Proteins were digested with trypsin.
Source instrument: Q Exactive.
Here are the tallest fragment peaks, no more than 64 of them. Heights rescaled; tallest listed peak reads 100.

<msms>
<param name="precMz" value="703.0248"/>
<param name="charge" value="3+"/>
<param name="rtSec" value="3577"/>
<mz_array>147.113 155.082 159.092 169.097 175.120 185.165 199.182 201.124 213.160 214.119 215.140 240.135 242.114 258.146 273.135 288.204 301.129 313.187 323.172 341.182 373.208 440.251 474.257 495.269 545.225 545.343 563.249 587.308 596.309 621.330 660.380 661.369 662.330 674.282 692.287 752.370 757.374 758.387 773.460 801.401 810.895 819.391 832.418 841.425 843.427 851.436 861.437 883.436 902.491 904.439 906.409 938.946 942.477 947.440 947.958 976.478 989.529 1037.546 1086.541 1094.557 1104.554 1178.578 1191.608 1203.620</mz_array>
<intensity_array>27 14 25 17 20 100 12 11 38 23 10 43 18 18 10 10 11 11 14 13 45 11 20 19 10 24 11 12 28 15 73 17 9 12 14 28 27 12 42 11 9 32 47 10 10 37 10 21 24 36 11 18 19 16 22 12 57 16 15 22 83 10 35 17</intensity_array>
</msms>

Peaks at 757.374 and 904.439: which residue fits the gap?
The gap is 147.065, which matches phenylalanine (F), residue mass 147.068.

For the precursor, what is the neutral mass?
Result 2106.053 Da; calc: (m/z − 1.00728) × 3.

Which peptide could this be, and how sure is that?
VIEKGDDFVDSEIDRLEK [very strong]

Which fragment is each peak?
y1 147.11
a2 185.17
b2 213.16
y2-H2O 258.15
y8++ 495.27
y4 545.34
b7 757.37
y6 773.46
y14++ 819.39
y15++ 883.44
y7 902.49
b8 904.44
y16-H2O++ 938.95
y16++ 947.96
y8 989.53
y9-H2O 1086.54
y9 1104.55
y10 1203.62